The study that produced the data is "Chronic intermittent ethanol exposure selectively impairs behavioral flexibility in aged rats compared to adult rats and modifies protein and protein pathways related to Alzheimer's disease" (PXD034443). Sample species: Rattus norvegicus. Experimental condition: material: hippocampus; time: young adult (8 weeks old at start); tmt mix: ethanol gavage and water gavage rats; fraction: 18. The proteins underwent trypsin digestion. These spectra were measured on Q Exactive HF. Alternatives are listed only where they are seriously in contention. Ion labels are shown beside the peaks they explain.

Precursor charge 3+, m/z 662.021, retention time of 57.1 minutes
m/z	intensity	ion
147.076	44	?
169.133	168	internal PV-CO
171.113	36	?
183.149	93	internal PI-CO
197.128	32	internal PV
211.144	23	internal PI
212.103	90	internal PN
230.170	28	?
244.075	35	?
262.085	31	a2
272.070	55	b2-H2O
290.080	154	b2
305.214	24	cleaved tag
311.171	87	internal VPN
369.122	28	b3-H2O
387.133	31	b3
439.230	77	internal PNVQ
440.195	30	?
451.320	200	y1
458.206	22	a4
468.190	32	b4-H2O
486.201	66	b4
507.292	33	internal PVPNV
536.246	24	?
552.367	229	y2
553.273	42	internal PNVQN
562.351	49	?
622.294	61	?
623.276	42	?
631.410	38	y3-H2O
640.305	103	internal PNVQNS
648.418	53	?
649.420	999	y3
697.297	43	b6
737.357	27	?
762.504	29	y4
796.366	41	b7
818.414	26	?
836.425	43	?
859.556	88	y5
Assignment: EC(+57.02)PVPNVQNSPIPTK(+304.21), 0.99
Elemental formula: C80[13C]7H143N21[15N]2O27S | Calculated monoisotopic mass: 1983.0420 Da | Matched intensity: 85% | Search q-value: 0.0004 | Measured neutral mass: 1983.041 Da | Residues whose order the peaks leave open: E1-C2, P5-N6, Q8-S10